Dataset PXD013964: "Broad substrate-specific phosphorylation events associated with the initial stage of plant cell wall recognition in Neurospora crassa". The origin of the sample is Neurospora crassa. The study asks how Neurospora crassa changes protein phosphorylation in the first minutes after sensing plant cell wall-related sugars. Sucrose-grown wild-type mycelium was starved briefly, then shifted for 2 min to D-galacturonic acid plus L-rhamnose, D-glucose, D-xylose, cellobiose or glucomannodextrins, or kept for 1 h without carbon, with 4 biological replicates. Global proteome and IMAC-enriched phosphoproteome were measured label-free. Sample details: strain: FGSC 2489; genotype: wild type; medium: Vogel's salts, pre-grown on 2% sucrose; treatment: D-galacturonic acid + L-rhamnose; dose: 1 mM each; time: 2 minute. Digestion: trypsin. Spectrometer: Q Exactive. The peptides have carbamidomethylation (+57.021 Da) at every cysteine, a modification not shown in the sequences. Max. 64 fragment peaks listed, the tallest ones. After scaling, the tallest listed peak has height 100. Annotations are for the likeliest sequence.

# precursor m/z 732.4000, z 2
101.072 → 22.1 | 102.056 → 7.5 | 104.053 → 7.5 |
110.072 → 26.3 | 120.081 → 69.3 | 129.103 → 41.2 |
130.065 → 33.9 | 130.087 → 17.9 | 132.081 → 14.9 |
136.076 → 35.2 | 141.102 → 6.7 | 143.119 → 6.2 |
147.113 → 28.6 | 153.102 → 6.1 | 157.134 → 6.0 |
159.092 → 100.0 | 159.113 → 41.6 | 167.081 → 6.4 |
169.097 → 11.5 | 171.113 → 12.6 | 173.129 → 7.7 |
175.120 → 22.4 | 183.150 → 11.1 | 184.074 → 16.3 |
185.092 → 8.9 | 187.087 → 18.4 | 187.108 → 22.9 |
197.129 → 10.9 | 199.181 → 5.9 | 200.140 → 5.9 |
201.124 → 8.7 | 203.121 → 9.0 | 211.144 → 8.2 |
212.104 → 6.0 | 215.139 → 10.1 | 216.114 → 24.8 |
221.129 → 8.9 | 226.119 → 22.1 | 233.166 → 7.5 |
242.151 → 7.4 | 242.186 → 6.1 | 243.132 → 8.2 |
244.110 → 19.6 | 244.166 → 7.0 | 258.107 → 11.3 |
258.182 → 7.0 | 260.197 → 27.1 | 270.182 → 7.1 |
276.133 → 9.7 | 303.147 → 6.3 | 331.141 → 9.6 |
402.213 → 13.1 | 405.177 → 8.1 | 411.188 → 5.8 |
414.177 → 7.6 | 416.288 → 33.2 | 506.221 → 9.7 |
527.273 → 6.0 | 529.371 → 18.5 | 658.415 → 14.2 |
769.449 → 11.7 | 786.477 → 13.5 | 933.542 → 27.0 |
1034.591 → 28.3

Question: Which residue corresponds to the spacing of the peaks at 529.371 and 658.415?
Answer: The gap is 129.044, which matches glutamate (E), residue mass 129.043.

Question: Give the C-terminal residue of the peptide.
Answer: Lysine, K.

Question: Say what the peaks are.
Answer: 147.113: y1 +K; 260.197: y2 +L; 416.288: y4 +GV; 529.371: y5 +I; 658.415: y6 +E; 786.477: y7 +Q; 933.542: y8 +F; 1034.591: y9 +T; 187.108: b2 +VS; 129.103: y1-18; 130.087: y1-17; 242.186: y2-18; 769.449: y7-17; 169.097: b2-18; 226.119: b3-18; 159.113: a2; 143.119: internal-IG-28; 171.113: internal-IG; 215.139: internal-EI-28; 216.114: internal-GW-28; 243.132: internal-EI; 244.110: internal-GW; 258.107: internal-QE; 270.182: internal-IGV; 276.133: internal-FQ; 331.141: internal-SGW; 405.177: internal-FQE; 101.072: imm. Q; 102.056: imm. E; 120.081: imm. F; 159.092: imm. W

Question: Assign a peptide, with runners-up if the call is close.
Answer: {"VSGWTFQEIGVLK": 0.99}

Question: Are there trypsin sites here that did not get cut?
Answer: None were missed.

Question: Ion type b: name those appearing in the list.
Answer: b2.